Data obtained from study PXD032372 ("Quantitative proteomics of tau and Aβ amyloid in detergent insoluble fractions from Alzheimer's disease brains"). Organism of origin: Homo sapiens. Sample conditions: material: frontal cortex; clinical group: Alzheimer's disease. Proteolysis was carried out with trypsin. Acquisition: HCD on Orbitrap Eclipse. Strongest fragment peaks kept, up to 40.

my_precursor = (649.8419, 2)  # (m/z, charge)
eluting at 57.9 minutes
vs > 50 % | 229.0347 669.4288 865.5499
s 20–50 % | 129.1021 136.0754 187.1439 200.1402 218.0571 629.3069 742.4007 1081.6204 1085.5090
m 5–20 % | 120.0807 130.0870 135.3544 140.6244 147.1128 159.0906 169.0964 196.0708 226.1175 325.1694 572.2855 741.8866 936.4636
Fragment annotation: 147.1128 is y1 | 669.4288 is y6 | 865.5499 is y8 | 1081.6204 is y10 | 218.0571 is b2 | 129.1021 is y1-H2O | 130.0870 is y1-NH3
Suggested sequence: GC[Carbamidomethyl]SEPVPQAILK
How sure: 90%
Could also be: nothing close
PTMs: carbamidomethylation on C2; Theoretical neutral mass: 1297.6700 Da; Explained intensity: 43%; Backbone bonds with an ion: 4 of 11; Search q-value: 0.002; Protein's organism: Homo sapiens; Stretches of unproven order: G1-C2, S3-E4, P5-V6, P7-L11